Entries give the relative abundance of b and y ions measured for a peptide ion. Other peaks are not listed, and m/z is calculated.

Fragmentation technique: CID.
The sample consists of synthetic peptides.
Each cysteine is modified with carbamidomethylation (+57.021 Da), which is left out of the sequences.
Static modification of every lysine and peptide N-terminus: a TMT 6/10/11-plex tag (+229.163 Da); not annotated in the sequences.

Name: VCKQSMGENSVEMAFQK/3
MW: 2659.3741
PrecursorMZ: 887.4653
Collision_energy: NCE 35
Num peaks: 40
329.239 5 b1
376.276 35 y1
487.797 12 b4^2+
489.269 10 b2
504.334 22 y2
531.312 18 b5^2+
541.299 2 y7^2+
596.833 8 b6^2+
625.344 10 b7^2+
641.837 2 y9^2+
651.403 52 y3
689.865 32 b8^2+
706.358 8 y10^2+
722.440 48 y4
734.869 8 y11^2+
746.886 62 b9^2+
790.402 67 b10^2+
800.389 5 y12^2+
839.936 43 b11^2+
843.905 27 y13^2+
846.527 20 b3
853.480 50 y5
904.458 100 b12^2+
907.934 2 y14^2+
969.978 77 b13^2+
974.586 8 b4
982.523 58 y6
1005.497 88 b14^2+
1061.618 5 b5
1079.031 25 b15^2+
1081.591 15 y7
1086.563 8 y15^2+
1143.060 12 b16^2+
1166.579 12 y16^2+
1168.623 12 y8
1192.658 5 b6
1282.666 10 y9
1378.722 2 b8
1468.730 5 y11
1599.771 2 y12

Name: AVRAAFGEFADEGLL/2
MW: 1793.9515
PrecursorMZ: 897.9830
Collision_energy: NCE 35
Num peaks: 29
301.207 5 b1
302.207 1 y3
400.276 3 b2
451.774 2 b7^2+
516.295 11 b8^2+
546.277 1 y5
556.377 5 b3
589.830 6 b9^2+
617.314 1 y6
625.348 15 b10^2+
627.414 6 b4
682.862 100 b11^2+
698.451 7 b5
747.883 53 y14^2+
764.383 3 y7
775.894 96 b13^2+
832.436 83 b14^2+
845.519 9 b6
902.541 2 b7
1031.583 11 b8
1097.515 3 y10
1178.652 5 b9
1239.589 1 y12
1249.689 6 b10
1364.716 6 b11
1395.690 2 y13
1493.759 3 b12
1494.759 4 y14
1550.780 3 b13

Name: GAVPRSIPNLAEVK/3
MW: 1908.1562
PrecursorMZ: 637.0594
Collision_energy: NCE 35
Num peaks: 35
287.192 3 b1
355.729 17 b5^2+
358.229 16 b2
376.276 34 y1
399.245 11 b6^2+
455.787 7 b7^2+
457.297 37 b3
475.344 51 y2
500.305 11 y7^2+
504.314 4 b8^2+
554.350 1 b4
561.335 30 b9^2+
600.363 3 y9^2+
604.387 56 y3
617.877 27 b10^2+
653.396 29 b11^2+
675.424 46 y4
710.451 3 b5
717.917 100 b12^2+
726.940 26 y11^2+
767.451 34 b13^2+
776.475 34 y12^2+
788.508 16 y5
797.483 4 b6
811.993 11 y13^2+
902.551 6 y6
910.567 9 b7
999.604 33 y7
1112.688 4 y8
1121.663 3 b9
1199.720 4 y9
1234.747 3 b10
1305.784 4 b11
1434.827 6 b12
1533.895 1 b13

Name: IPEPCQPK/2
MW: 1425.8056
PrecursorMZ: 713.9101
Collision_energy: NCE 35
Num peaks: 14
343.254 45 b1
376.276 5 y1
429.739 18 y5^2+
473.328 30 y2
542.787 12 y7^2+
569.350 20 b3
601.387 3 y3
761.418 2 y4
826.433 2 b5
858.471 38 y5
954.492 9 b6
987.513 2 y6
1051.544 2 b7
1084.566 100 y7

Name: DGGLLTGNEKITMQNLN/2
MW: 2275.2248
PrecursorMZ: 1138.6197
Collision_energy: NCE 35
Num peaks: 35
345.197 12 b1
402.219 1 b2
459.240 5 b3
572.324 16 b4
660.363 2 y9^2+
685.408 13 b5
720.334 2 y6
722.414 16 b10^2+
778.956 25 b11^2+
786.456 10 b6
829.480 20 b12^2+
833.419 2 y7
843.477 4 b7
852.961 1 y13^2+
895.000 30 b13^2+
909.503 2 y14^2+
957.520 12 b8
959.029 68 b14^2+
966.525 7 y16^2+
1016.051 100 b15^2+
1072.593 67 b16^2+
1086.563 19 b9
1190.677 7 y8
1319.719 3 y9
1433.762 2 y10
1443.821 9 b10
1490.783 7 y11
1556.905 13 b11
1591.831 6 y12
1657.953 3 b12
1704.915 3 y13
1788.993 4 b13
1875.021 1 y15
1917.052 2 b14
1932.042 7 y16

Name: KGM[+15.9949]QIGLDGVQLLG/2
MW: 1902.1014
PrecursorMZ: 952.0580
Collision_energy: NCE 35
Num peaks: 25
430.266 1 y4
529.334 2 y5
586.356 3 y6
587.428 5 b1
601.870 7 b7^2+
644.450 1 b2
659.384 98 b8^2+
687.894 6 b9^2+
701.383 2 y7
737.429 13 b10^2+
791.485 3 b3
801.458 33 b11^2+
814.467 4 y8
858.000 38 b12^2+
871.488 5 y9
914.542 56 b13^2+
919.544 100 b4
984.572 2 y10
1032.628 11 b5
1089.649 3 b6
1202.733 15 b7
1316.688 2 y13
1317.760 21 b8
1374.781 2 b9
1473.850 3 b10

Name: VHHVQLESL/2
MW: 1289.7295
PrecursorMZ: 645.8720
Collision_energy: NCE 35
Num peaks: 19
219.134 2 y2
329.239 5 b1
348.177 2 y3
351.716 12 b4^2+
415.745 50 b5^2+
461.261 3 y4
466.298 19 b2
472.287 40 b6^2+
536.809 100 b7^2+
580.325 68 b8^2+
589.319 23 y5
603.356 27 b3
688.388 3 y6
702.425 56 b4
825.446 9 y7
830.483 20 b5
943.568 6 b6
962.505 3 y8
1072.610 2 b7

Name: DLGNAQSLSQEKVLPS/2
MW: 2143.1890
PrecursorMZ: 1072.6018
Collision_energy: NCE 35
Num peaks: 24
345.197 3 b1
458.281 2 b2
515.303 1 b3
629.346 3 b4
700.383 4 b5
772.513 3 y5
828.441 6 b6
865.478 36 b12^2+
901.556 15 y6
915.473 87 b7
971.554 100 b14^2+
1020.081 4 b15^2+
1028.557 7 b8
1029.614 4 y7
1115.589 3 b9
1116.646 6 y8
1229.730 1 y9
1243.648 2 b10
1316.762 4 y10
1372.691 5 b11
1444.821 2 y11
1515.858 1 y12
1686.922 1 y14
1800.006 2 y15

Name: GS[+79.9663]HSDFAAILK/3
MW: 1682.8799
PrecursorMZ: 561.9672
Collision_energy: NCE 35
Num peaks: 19
301.726 5 y3^2+
376.276 49 y1
397.158 2 b5^2+
446.297 3 y6^2+
454.190 1 b2
470.692 15 b6^2+
489.360 51 y2
503.810 2 y7^2+
506.210 37 b7^2+
541.729 100 b8^2+
547.326 11 y8^2+
598.271 74 b9^2+
602.444 17 y3
654.813 44 b10^2+
673.481 11 y4
744.518 2 y5
793.308 2 b5
891.586 1 y6
1082.451 2 b8

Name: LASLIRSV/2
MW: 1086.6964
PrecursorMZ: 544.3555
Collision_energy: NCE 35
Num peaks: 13
205.118 4 y2
343.254 23 b1
361.219 4 y3
414.291 14 b2
442.300 100 b6^2+
474.303 4 y4
485.816 39 b7^2+
501.323 19 b3
587.388 6 y5
614.407 56 b4
674.420 19 y6
727.492 44 b5
745.457 52 y7

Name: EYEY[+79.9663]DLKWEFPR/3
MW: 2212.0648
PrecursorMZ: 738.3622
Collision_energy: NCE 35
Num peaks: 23
272.172 10 y2
359.213 11 b1
419.240 36 y3
522.276 6 b2
546.314 12 y6^2+
548.283 7 y4
602.856 100 y7^2+
651.319 19 b3
660.369 5 y8^2+
740.362 7 b7^2+
781.884 12 y9^2+
833.402 17 b8^2+
846.405 2 y10^2+
894.348 4 b4
897.923 94 b9^2+
927.937 24 y11^2+
971.457 52 b10^2+
1009.375 59 b5
1019.984 20 b11^2+
1091.620 1 y6
1122.459 5 b6
1204.704 1 y7
1319.731 3 y8